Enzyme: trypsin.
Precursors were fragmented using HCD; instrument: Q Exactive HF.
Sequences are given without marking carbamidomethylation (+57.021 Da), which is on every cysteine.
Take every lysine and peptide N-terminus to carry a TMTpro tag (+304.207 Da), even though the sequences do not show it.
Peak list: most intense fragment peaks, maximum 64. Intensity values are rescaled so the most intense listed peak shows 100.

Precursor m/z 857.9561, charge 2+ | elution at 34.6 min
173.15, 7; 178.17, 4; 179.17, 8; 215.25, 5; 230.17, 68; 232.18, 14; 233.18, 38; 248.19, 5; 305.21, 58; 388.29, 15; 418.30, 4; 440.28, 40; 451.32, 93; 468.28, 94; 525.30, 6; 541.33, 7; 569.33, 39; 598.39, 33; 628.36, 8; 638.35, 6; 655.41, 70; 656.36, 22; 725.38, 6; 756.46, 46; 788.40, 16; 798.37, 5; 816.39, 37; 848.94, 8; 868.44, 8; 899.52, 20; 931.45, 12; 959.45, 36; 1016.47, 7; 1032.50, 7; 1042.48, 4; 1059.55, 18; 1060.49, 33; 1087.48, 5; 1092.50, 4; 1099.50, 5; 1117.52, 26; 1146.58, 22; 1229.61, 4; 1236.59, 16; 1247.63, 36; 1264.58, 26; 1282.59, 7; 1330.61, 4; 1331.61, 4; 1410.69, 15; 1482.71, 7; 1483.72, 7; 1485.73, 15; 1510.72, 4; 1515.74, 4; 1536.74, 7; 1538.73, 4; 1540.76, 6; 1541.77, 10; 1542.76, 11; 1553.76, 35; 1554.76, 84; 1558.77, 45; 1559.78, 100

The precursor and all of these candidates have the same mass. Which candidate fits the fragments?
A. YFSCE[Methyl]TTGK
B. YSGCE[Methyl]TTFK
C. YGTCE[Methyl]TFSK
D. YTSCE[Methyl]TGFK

Which one? D, YTSCE[Methyl]TGFK.

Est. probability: 90%
Labelled peaks: y1+ +K (451.32), y2+ +F (598.39), y3+ +G (655.41), y4+ +T (756.46), y5+ +E[Methyl] (899.52), y6+ +C (1059.55), y7+ +S (1146.58), y8+ +T (1247.63), b1+ +Y (468.28), b2+ +T (569.33), b3+ +S (656.36), b4+ +C (816.39), b5+ +E[Methyl] (959.45), b6+ +T (1060.49), b7+ +G (1117.52), b8+ +F (1264.58), b3-H2O+ (638.35), b4-H2O+ (798.37), b6-H2O+ (1042.48), b7-H2O+ (1099.50), a1+ (440.28), a2+ (541.33), a3+ (628.36), a4+ (788.40), a5+ (931.45), a6+ (1032.50), a8+ (1236.59), precursor-H2O++ (848.94), tag ion (305.21)